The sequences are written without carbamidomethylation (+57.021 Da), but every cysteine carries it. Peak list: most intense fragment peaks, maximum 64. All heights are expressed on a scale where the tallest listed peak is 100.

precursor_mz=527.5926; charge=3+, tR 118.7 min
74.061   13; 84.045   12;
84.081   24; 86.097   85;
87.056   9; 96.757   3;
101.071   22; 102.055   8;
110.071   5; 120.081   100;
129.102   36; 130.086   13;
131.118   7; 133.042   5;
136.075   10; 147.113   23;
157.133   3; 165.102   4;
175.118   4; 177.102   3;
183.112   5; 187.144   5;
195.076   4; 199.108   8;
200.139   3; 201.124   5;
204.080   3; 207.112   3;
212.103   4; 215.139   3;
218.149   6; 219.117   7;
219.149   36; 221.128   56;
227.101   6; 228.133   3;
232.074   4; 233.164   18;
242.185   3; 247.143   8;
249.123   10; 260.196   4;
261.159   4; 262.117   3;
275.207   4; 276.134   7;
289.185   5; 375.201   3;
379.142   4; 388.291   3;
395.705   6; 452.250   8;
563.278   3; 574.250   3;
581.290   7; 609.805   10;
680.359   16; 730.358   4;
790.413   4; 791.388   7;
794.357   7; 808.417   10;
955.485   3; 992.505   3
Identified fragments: {"74.061": "y1++", "84.045": "imm. E-H2O", "84.081": "imm. K-NH3", "86.097": "imm. L/I", "87.056": "imm. N", "102.055": "imm. E", "120.081": "imm. F", "129.102": "y1-H2O+", "130.086": "y1-NH3+", "133.042": "imm. C(cam)", "147.113": "y1+", "199.108": "internal-PE-CO", "212.103": "internal-NP", "221.128": "a2+", "227.101": "internal-PE", "242.185": "internal-LK", "249.123": "b2+", "262.117": "internal-FN", "275.207": "y2+", "388.291": "y3+", "609.805": "y10++", "992.505": "y8+"}
Suggested sequence: TFNPESDCEILKK (99%)
PTMs: only the fixed ones; Mass error: +0.5 ppm; Backbone bonds with an ion: 6 of 12; Protein: Annexin (TRIADDRAFT_57118, B3S0N9); Location: 20-32; Order taken from the database: T1-F2, P4-E5, S6-I10
Likely also present: VFQVEYAAK, 2+, precursor 527.78. Ions: y2+ 218.149, b2+ 247.143, y3+ 289.185, b3+ 375.201, y4+ 452.250, y5+ 581.290, y6+ 680.359, y7+ 808.417, y8+ 955.485

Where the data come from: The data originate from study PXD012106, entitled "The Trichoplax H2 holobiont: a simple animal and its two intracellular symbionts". The sample under study is from Trichoplax sp. H2. The sample: material: whole animals. Cleavage enzyme: trypsin. The instrument was Q Exactive, and the fragmentation method was HCD.